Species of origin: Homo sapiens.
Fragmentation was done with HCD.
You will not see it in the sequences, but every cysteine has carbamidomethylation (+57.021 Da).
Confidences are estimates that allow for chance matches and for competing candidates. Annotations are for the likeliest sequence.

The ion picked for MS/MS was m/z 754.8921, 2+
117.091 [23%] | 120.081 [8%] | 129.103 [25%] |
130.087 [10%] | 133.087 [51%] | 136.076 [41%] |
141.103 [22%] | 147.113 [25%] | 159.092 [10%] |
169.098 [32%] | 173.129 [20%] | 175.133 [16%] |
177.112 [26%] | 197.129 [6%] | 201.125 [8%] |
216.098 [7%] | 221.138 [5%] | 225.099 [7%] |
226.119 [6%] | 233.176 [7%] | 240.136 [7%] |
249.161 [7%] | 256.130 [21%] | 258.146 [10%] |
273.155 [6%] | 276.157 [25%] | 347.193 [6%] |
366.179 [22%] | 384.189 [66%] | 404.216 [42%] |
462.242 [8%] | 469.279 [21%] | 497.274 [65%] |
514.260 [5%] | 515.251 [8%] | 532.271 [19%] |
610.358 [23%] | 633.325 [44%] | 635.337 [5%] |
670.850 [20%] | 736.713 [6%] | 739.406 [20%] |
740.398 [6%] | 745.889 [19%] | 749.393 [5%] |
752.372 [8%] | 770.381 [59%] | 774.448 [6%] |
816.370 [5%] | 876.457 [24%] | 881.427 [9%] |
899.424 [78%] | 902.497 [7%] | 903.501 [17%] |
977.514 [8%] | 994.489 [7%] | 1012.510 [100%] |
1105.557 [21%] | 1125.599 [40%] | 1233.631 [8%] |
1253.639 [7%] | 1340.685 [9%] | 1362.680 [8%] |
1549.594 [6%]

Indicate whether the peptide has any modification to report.
No reportable modification.

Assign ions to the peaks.
147.113 → y1 +K
276.157 → y2 +E
347.193 → y3 +A
404.216 → y4 +G
532.271 → y5 +Q
633.325 → y6 +T
770.381 → y7 +H
899.424 → y8 +E
1012.510 → y9 +L
1125.599 → y10 +I
1340.685 → y12 +SQ
670.850 → y12++
169.098 → b2 +PA
256.130 → b3 +S
384.189 → b4 +Q
497.274 → b5 +I
610.358 → b6 +L
739.406 → b7 +E
876.457 → b8 +H
977.514 → b9 +T
1105.557 → b10 +Q
1233.631 → b12 +GA
1362.680 → b13 +E
129.103 → y1-H2O
130.087 → y1-NH3
258.146 → y2-H2O
514.260 → y5-H2O
515.251 → y5-NH3
752.372 → y7-H2O
994.489 → y9-H2O
366.179 → b4-H2O
141.103 → a2
469.279 → a5
745.889 → precursor-H2O++
216.098 → int. SQ

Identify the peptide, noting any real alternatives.
PASQILEHTQGAEK
Confidence: very high, 99%

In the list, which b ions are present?
b2, b3, b4, b5, b6, b7, b8, b9, b10, b12 and b13.

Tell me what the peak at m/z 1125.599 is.
The annotation at m/z 1125.599 is y10, which stands for the last 10 residues (ILEHTQGAEK), charge 1+.